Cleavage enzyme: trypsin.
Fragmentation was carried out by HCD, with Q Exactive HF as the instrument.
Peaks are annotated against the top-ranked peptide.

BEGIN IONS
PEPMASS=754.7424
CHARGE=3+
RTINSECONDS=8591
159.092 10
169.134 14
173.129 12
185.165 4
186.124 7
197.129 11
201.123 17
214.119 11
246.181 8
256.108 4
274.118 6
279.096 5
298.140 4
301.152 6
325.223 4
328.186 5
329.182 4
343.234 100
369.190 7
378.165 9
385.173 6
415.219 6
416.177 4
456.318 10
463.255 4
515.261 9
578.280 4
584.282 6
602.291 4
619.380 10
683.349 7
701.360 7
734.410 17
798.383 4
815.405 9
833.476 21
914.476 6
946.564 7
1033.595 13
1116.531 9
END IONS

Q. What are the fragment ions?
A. 159.09 = imm W, 169.13 = internal PV-CO, 173.13 = internal SL-CO, 186.12 = internal VN-CO, 197.13 = internal PV, 201.12 = internal SL, 214.12 = internal VN, 246.18 = y2, 256.11 = b2-H2O, 274.12 = b2, 279.10 = internal DY, 301.15 = internal SVN, 325.22 = y3-H2O, 328.19 = internal LVD, 329.18 = internal SLQ, 343.23 = y3, 369.19 = b3-H2O, 378.17 = internal VDY, 415.22 = internal VSDI, 416.18 = internal NVSD, 456.32 = y4, 515.26 = b4, 584.28 = b5-H2O, 602.29 = b5, 619.38 = y5, 683.35 = b6-H2O, 701.36 = b6, 734.41 = y6, 798.38 = b7-NH3, 815.41 = b7, 833.48 = y7, 914.48 = b8, 946.56 = y8, 1033.60 = y9, 1116.53 = b10

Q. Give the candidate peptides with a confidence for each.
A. WSLQSVNVSDISLVDYIPVK (confidence 99%)

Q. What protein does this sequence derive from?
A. Small ribosomal subunit protein uS7 (rps-5, P49041, Caenorhabditis elegans), residues 29 to 48.

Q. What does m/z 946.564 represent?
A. m/z 946.564 is y8: the last 8 residues (LVDYIPVK), charge 1+.